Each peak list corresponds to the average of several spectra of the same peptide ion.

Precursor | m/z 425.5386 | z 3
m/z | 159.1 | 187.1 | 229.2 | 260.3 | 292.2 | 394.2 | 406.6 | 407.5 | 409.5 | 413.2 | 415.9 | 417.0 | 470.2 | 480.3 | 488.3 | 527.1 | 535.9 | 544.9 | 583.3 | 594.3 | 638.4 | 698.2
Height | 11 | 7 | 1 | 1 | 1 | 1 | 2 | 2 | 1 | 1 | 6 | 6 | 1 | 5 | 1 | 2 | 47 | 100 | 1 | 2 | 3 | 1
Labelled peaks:
583.3: y5
480.3: y8^2+
544.9: y9^2+
594.3: y10^2+
187.1: b2
535.9: y9-H2O^2+
159.1: a2
Matches:
- SVENFDLDHAK 99%
Chemical formula: C55H83N15O20 | Theoretical neutral mass: 1273.5939 Da | Matched intensity: 85% | Taxon: Schizosaccharomyces pombe | Order not shown by the fragments: N4-D6, L7-K11

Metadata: Sample species: Schizosaccharomyces pombe. Peptides were fragmented with CID. Fragment m/z values are accurate only to about 0.5.